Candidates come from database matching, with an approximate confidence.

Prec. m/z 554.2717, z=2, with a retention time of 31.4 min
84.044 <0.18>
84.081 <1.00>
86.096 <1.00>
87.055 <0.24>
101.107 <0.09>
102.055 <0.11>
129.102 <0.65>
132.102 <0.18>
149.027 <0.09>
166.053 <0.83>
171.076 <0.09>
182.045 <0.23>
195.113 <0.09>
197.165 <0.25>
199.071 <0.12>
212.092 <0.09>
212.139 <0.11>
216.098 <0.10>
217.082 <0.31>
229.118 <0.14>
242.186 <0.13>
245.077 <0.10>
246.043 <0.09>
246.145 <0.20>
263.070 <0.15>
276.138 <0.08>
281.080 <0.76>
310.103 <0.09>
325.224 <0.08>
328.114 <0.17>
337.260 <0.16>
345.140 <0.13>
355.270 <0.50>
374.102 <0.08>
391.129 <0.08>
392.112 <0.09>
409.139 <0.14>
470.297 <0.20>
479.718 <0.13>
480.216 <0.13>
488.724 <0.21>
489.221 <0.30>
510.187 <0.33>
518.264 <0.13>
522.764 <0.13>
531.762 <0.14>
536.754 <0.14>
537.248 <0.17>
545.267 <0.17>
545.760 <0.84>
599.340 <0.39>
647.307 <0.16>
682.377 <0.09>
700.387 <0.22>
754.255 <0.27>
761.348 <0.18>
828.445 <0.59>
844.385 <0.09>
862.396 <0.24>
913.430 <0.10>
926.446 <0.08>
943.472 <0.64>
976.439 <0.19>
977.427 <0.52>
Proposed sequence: KM(ox)LEENTNI
Reliability: 0.99
Elemental formula: C45H78N12O18S; Precursor error: +1.0 ppm; Share of listed intensity explained: 38%; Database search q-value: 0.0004; Measured neutral mass: 1106.529 Da; Order not fixed by the main ion series: K1-M2, L3-E4
Peak identities: {"84.08": "immonium K-NH3", "86.10": "immonium L/I", "545.76": "prec-NH3 2+", "87.06": "immonium N", "862.40": "b7", "488.72": "b8 2+", "246.15": "y2", "976.44": "b8", "132.10": "y1", "84.04": "immonium E-H2O", "761.35": "b6", "545.27": "prec-H2O 2+", "647.31": "b5", "229.12": "y2-NH3", "480.22": "b8-NH3 2+", "345.14": "int(ENT)", "479.72": "b8-H2O 2+", "518.26": "b4", "212.14": "b2-CH4SO", "102.06": "immonium E", "101.11": "a1", "844.39": "b7-H2O", "276.14": "b2", "325.22": "b3-CH4SO"}
Probably mixed in: KLIDETQDM(ox) (2+), giving y1 166.05, b2 242.19, y2 281.08, b3 355.27, y3 409.14, b4 470.30, y4 510.19, b5 599.34, b6 700.39, y6 754.26, b7 828.45, b8 943.47

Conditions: The specimen is from Homo sapiens. Conditions of this sample: run type: fraction series; strain: SK-N-MC expressing HLA-A*02:01; material: cells; health: Ewing sarcoma; treatment: interferon gamma; dose: 100 IU/mL; time: 24 h; extract: HLA class I peptides (bb7.2 immunoprecipitation); fraction: 4. Data were acquired on peptides that had not been treated with a protease. Instrument: Orbitrap Fusion, HCD.